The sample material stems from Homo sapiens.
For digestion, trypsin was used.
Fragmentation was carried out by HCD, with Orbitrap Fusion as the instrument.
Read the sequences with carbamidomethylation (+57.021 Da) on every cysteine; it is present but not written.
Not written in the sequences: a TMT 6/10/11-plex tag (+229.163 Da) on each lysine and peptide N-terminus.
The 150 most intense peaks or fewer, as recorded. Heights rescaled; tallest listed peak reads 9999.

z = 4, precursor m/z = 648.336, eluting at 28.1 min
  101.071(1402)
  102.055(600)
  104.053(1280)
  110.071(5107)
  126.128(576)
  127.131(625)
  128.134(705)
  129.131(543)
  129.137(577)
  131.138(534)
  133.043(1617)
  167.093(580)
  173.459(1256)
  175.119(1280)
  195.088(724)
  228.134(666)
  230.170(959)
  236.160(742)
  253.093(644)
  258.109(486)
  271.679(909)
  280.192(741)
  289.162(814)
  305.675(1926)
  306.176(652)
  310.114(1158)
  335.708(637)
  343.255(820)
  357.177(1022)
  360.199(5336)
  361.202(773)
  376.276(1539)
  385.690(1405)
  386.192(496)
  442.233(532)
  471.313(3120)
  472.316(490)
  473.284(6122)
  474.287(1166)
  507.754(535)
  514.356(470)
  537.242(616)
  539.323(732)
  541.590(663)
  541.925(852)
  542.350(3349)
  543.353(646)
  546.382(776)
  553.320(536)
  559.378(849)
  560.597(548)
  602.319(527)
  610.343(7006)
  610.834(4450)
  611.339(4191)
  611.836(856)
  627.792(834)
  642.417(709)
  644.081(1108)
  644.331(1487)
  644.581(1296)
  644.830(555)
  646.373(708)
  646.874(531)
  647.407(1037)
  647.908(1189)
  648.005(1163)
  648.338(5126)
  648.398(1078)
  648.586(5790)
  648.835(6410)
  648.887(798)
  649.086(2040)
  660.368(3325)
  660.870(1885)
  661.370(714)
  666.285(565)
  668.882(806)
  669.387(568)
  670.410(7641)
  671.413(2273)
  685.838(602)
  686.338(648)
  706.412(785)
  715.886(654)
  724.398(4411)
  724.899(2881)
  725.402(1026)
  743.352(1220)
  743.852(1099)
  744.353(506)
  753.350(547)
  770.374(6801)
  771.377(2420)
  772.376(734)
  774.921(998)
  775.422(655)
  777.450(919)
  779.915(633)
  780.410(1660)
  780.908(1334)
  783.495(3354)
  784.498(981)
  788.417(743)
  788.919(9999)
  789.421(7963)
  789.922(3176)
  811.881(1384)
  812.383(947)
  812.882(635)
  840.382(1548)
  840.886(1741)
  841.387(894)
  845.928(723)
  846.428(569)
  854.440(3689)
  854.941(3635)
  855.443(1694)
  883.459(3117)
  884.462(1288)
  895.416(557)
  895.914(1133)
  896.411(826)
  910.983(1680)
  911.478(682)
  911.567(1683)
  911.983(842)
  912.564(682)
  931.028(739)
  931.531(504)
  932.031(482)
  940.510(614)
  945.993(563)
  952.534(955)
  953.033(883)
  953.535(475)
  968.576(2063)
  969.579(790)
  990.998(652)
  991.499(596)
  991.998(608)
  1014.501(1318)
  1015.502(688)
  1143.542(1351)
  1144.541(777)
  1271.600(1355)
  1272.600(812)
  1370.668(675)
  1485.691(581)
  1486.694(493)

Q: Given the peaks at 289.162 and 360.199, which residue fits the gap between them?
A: The spacing of 71.037 matches alanine (A), whose residue mass is 71.037.

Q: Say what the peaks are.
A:
175.119  y1
289.162  y2
360.199  y3
473.284  y4
610.343  y5
305.675  y5(2+)
770.374  y6
385.690  y6(2+)
883.459  y7
442.233  y7(2+)
1014.501  y8
507.754  y8(2+)
1143.542  y9
1271.600  y10
1370.668  y11
685.838  y11(2+)
1485.691  y12
743.352  y12(2+)
811.881  y13(2+)
541.590  y13(3+)
560.597  y14(3+)
343.255  b1
471.313  b2
542.350  b3
670.410  b4
783.495  b5
968.576  b7
553.320  b8(2+)
610.834  b9(2+)
660.368  b10(2+)
724.398  b11(2+)
788.919  b12(2+)
854.440  b13(2+)
910.983  b14(2+)
990.998  b15(2+)
753.350  y6-NH3
627.792  y10-NH3(2+)
895.416  y15-H2O(2+)
895.914  y15-NH3(2+)
602.319  b9-NH3(2+)
715.886  b11-NH3(2+)
779.915  b12-H2O(2+)
780.410  b12-NH3(2+)
845.928  b13-NH3(2+)
514.356  a3
642.417  a4
644.081  prec-NH3(4+)
648.338  prec(4+)
167.093  int(GH-CO)
195.088  int(GH)
228.134  int(VQ)
253.093  int(HD)
258.109  int(QE)
310.114  int(GHD)
357.177  int(VQE)
101.071  immonium Q
102.055  immonium E
104.053  immonium M
110.071  immonium H
133.043  immonium C(cam)
230.170  whole tag
126.128  reporter
127.131  reporter
128.134  reporter
129.131  reporter
129.137  reporter
131.138  reporter
306.176  y5(2+) iso1
361.202  y3 iso1
386.192  y6(2+) iso1
472.316  b2 iso1
474.287  y4 iso1
541.925  y13(3+) iso1
543.353  b3 iso1
611.339  b9(2+) iso1
611.836  b9(2+) iso2
644.331  prec-NH3(4+) iso1
644.581  prec-NH3(4+) iso2
644.830  prec-NH3(4+) iso3
648.586  prec(4+) iso1
648.835  prec(4+) iso2
649.086  prec(4+) iso3
660.870  b10(2+) iso1
661.370  b10(2+) iso2
671.413  b4 iso1
686.338  y11(2+) iso1
724.899  b11(2+) iso1
725.402  b11(2+) iso2
743.852  y12(2+) iso1
744.353  y12(2+) iso2
771.377  y6 iso1
772.376  y6 iso2
780.908  b12-NH3(2+) iso1
784.498  b5 iso1
789.421  b12(2+) iso1
789.922  b12(2+) iso2
812.383  y13(2+) iso1
812.882  y13(2+) iso2
846.428  b13-NH3(2+) iso1
854.941  b13(2+) iso1
855.443  b13(2+) iso2
884.462  y7 iso1
896.411  y15-NH3(2+) iso1
911.478  b14(2+) iso1
911.983  b14(2+) iso2
969.579  b7 iso1
991.499  b15(2+) iso1
991.998  b15(2+) iso2
1015.502  y8 iso1
1144.541  y9 iso1
1272.600  y10 iso1
1486.694  y12 iso1

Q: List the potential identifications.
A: LQAQLQGHDVQEMLCHIANR 99%

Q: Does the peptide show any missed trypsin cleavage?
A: None were missed.

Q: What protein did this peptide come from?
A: Outer dynein arm-docking complex subunit 3 (ODAD3, A5D8V7), residues 510 to 529.

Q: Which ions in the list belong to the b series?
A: b1, b2, b3, b4, b5, b7, b8, b9, b10, b11, b12, b13, b14 and b15.

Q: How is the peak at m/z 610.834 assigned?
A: The peak at m/z 610.834 is the ion b9(2+), which here means the first 9 residues (LQAQLQGHD), charge 2+.